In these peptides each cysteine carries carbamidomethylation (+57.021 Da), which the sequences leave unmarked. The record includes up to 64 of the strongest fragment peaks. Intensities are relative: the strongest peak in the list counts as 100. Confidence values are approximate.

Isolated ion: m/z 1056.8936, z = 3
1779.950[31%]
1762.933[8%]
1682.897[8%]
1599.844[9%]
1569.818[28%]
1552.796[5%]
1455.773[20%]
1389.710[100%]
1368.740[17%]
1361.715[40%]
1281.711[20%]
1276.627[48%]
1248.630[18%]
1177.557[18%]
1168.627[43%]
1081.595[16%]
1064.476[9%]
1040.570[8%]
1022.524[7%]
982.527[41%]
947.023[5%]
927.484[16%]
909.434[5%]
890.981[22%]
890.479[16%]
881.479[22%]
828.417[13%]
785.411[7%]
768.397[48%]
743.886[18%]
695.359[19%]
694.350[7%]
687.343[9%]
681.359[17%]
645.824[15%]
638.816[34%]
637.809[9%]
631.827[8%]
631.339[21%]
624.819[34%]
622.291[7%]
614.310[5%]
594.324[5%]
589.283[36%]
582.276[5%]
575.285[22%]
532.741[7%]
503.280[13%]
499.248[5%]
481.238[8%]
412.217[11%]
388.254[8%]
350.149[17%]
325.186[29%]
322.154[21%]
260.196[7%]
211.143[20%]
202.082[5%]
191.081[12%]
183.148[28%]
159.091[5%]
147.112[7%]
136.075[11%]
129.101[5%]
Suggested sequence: YWGKRDEELVLPINSSLSVTLHQDQLK
Confidence in the match: high
Mods: none
Elemental formula: C142H226N38O44
Precursor mass error: -0.8 ppm
Intensity explained: 82%
Cleavages seen: 20 of 26
Source protein: Diphosphomevalonate decarboxylase (MVD, P53602)
Protein positions: 23-49
Species: Homo sapiens
Measured neutral mass: 3167.659 Da
Peak identities: y1 147.112, y2 260.196, y3 388.254, y4 503.280, y5 631.339, y6 768.397, y7 881.479, y8 982.527, y9 1081.595, y10 1168.627, y11 1281.711, y12 1368.740, y13 1455.773, y14 1569.818, y14++ 785.411, y15 1682.897, y16 1779.950, y16++ 890.479, y17++ 947.023, b2 350.149, b8 1064.476, b8++ 532.741, b9 1177.557, b9++ 589.283, b10 1276.627, b10++ 638.816, b11 1389.710, b11++ 695.359, b12++ 743.886, b13 1599.844, y1-H2O 129.101, y5-NH3 614.310, y14-NH3 1552.796, y16-NH3 1762.933, a2 322.154, a10 1248.630, a11 1361.715, int. LP-CO 183.148, int. NS 202.082, int. LP 211.143, int. PIN 325.186, int. PINS 412.217, int. PINSS 499.248, imm. Y 136.075, imm. W 159.091, y16++ isotope 890.981

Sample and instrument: Taxonomy: Homo sapiens. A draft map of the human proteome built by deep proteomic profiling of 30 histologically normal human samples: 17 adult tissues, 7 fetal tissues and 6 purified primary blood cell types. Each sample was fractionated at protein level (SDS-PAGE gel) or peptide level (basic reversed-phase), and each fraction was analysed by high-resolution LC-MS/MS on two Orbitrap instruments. Sample details: clinical group: histologically normal; time: fetal; material: testis; extract: basic reversed-phase peptide fractionation; method: basic reversed-phase fractionation, LTQ Orbitrap Elite; fraction: 17. Proteolysis: trypsin. Ions fragmented via HCD.